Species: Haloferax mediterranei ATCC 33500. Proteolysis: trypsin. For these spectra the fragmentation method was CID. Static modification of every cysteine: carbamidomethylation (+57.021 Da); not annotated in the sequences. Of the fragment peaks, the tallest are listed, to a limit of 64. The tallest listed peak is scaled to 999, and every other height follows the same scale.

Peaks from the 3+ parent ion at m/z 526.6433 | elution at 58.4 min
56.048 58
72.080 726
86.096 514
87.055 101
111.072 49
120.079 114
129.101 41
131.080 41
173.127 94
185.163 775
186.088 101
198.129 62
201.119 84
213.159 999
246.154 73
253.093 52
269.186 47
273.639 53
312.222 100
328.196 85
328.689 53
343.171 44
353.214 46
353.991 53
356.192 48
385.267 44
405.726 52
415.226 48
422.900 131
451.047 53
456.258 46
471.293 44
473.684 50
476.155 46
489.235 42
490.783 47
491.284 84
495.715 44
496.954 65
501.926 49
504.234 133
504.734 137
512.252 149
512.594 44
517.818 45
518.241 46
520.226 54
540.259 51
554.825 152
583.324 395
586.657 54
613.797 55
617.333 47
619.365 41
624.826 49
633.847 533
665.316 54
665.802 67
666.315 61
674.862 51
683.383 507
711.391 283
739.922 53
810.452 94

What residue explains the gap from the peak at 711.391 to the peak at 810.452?
Peak-to-peak difference 99.061; matches valine (V), residue mass 99.068.

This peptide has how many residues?
17 residues in total.

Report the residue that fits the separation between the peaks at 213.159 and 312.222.
Measured gap 99.063 versus residue mass 99.068: a match to valine (V).

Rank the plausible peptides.
VLVTGGAGLVGSHLAAR - very high, 99%

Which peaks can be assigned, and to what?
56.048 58 n/a
72.080 726 imm V
86.096 514 imm L/I
87.055 101 n/a
111.072 49 n/a
120.079 114 n/a
129.101 41 n/a
131.080 41 n/a
173.127 94 n/a
185.163 775 a2
186.088 101 int(GGA)
198.129 62 n/a
201.119 84 n/a
213.159 999 b2
246.154 73 y2
253.093 52 n/a
269.186 47 n/a
273.639 53 n/a
312.222 100 b3
328.196 85 n/a
328.689 53 n/a
343.171 44 n/a
353.214 46 n/a
353.991 53 n/a
356.192 48 y7(2+)
385.267 44 n/a
405.726 52 y8(2+)
415.226 48 n/a
422.900 131 y14(3+)
451.047 53 n/a
456.258 46 n/a
471.293 44 n/a
473.684 50 n/a
476.155 46 n/a
489.235 42 n/a
490.783 47 y10(2+)
491.284 84 n/a
495.715 44 n/a
496.954 65 n/a
501.926 49 n/a
504.234 133 n/a
504.734 137 n/a
512.252 149 n/a
512.594 44 n/a
517.818 45 n/a
518.241 46 n/a
520.226 54 n/a
540.259 51 n/a
554.825 152 n/a
583.324 395 y13(2+)
586.657 54 n/a
613.797 55 n/a
617.333 47 n/a
619.365 41 n/a
624.826 49 n/a
633.847 533 y14(2+)
665.316 54 n/a
665.802 67 n/a
666.315 61 n/a
674.862 51 y15-17(2+)
683.383 507 y15(2+)
711.391 283 y7
739.922 53 y16(2+)
810.452 94 y8